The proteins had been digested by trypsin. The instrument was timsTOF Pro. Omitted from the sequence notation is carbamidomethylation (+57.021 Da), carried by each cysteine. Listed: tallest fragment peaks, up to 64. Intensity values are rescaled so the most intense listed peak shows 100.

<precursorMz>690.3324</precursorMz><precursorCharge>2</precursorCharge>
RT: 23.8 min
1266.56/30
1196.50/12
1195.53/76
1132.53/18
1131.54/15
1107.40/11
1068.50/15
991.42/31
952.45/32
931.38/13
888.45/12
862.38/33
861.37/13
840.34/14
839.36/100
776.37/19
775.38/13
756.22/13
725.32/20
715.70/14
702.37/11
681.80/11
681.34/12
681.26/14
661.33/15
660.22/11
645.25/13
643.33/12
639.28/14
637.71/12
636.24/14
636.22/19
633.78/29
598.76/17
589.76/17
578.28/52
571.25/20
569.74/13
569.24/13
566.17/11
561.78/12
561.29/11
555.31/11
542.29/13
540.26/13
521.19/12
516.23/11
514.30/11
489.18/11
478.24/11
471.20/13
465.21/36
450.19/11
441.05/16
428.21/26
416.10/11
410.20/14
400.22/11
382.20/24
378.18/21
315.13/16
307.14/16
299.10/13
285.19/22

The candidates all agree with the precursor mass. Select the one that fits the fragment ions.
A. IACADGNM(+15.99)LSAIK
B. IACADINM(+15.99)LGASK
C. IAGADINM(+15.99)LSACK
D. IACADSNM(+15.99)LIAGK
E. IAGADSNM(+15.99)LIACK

Answer C: IAGADINM(+15.99)LSACK.

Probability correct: 0.99
Assignments: 307.14 [y2], 378.18 [y3], 400.22 [a5], 410.20 [b5-H2O], 428.21 [b5], 465.21 [y4], 578.28 [y5], 589.76 [y11-NH3(2+)], 633.78 [y12(2+)], 661.33 [y6-CH4SO], 725.32 [y6], 839.36 [y7], 888.45 [y8-CH4SO], 952.45 [y8], 1195.53 [y11], 1266.56 [y12]